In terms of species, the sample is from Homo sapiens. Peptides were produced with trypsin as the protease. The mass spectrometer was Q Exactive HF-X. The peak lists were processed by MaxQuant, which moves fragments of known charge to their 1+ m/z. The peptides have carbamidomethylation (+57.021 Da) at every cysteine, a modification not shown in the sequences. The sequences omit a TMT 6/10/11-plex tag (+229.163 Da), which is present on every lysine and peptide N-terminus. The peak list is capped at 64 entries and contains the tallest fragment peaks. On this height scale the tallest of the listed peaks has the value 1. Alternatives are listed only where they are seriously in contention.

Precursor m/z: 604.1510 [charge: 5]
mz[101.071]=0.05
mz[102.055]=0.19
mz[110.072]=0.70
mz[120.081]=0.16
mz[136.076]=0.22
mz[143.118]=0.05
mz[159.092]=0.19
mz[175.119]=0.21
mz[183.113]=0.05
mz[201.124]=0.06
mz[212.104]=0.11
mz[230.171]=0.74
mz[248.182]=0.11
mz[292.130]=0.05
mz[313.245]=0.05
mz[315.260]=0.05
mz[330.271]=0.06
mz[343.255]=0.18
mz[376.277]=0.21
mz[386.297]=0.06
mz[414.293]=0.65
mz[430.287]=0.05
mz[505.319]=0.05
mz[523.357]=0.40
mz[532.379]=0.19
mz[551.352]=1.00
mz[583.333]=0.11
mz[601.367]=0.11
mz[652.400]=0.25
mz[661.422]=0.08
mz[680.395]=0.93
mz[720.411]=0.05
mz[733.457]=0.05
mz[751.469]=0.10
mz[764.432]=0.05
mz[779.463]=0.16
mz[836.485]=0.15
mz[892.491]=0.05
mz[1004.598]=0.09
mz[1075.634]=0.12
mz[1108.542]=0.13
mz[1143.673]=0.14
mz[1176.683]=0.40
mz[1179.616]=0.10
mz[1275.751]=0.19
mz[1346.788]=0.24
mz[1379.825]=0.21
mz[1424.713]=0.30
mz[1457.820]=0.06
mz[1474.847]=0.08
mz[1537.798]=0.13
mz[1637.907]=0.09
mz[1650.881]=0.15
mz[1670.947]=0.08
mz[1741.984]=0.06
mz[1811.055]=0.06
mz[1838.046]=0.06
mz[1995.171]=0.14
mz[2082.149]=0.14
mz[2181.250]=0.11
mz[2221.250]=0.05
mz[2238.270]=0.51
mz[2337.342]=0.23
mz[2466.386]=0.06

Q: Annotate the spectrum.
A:
m/z 175.119: y1 +R
m/z 532.379: y2 +K
m/z 661.422: y3 +E
m/z 1004.598: y6 +TLE
m/z 1075.634: y7 +A
m/z 1176.683: y8 +T
m/z 1275.751: y9 +V
m/z 1346.788: y10 +A
m/z 1474.847: y11 +Q
m/z 1637.907: y12 +Y
m/z 1995.171: y13 +K
m/z 2181.250: y14 +W
m/z 2238.270: y15 +G
m/z 2337.342: y16 +V
m/z 2466.386: y17 +E
m/z 343.255: b1 +L
m/z 414.293: b2 +A
m/z 551.352: b3 +H
m/z 680.395: b4 +E
m/z 779.463: b5 +V
m/z 836.485: b6 +G
m/z 1379.825: b8 +WK
m/z 1670.947: b10 +YQ
m/z 1741.984: b11 +A
m/z 1457.820: y11-NH3
m/z 2221.250: y15-NH3
m/z 315.260: a1
m/z 386.297: a2
m/z 523.357: a3
m/z 652.400: a4
m/z 751.469: a5
m/z 183.113: internal-VT-H2O
m/z 201.124: internal-VT
m/z 292.130: internal-YQ
m/z 601.367: internal-GWK
m/z 764.432: internal-GWKY
m/z 101.071: Imm-Q
m/z 102.055: Imm-E
m/z 110.072: Imm-H
m/z 136.076: Imm-Y
m/z 159.092: Imm-W
m/z 230.171: cleaved tag

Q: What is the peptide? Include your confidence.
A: LAHEVGWKYQAVTATLEEKR
How sure: 0.99

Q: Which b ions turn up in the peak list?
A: b1, b2, b3, b4, b5, b6, b8, b10 and b11.

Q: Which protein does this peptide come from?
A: Large ribosomal subunit protein uL13 (RPL13A, P40429), residues 141 to 160.

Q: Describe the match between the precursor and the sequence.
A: Taking 604.1496 as the calculated m/z, the error equals +2.4 ppm.

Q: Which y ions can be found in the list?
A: y1, y2, y3, y6, y7, y8, y9, y10, y11, y12, y13, y14, y15, y16 and y17.